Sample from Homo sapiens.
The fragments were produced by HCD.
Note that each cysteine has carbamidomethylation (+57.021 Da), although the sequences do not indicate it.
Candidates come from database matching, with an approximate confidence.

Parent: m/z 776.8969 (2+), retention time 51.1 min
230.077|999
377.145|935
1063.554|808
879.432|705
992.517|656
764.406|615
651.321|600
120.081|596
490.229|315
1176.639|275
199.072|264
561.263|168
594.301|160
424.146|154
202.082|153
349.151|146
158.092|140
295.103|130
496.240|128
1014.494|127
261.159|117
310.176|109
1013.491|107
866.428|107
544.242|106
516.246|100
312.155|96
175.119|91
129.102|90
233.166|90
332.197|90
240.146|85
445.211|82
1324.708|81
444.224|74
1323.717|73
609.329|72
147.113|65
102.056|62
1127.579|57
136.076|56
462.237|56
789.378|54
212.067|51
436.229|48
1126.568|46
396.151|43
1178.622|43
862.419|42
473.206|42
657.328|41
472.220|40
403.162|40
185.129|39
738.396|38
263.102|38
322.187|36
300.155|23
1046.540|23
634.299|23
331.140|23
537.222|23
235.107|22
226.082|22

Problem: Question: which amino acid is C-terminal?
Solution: Residue: arginine (R).

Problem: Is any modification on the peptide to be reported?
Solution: Yes. To report: carbamylation on the N-terminus.

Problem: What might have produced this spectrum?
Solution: [Carbamyl]-GEFLALDLGGTNFR
Posterior probability: 0.99
Also possible: none found

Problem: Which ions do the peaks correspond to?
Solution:
y1: 175.119
y2: 322.187
y3: 436.229
y5: 594.301
y6: 651.321
y7: 764.406
y8: 879.432
y9: 992.517
y10: 1063.554
y11: 1176.639
y12: 1323.717
b2: 230.077
b3: 377.145
b4: 490.229
b5: 561.263
b7: 789.378
y1-NH3: 158.092
y6-NH3: 634.299
b2-H2O: 212.067
b4-H2O: 472.220
a2: 202.082
a3: 349.151
a4: 462.237
internal LA: 185.129
internal FL-CO: 233.166
internal FL: 261.159
internal ALD: 300.155
internal FLA: 332.197
imm(E): 102.056
imm(F): 120.081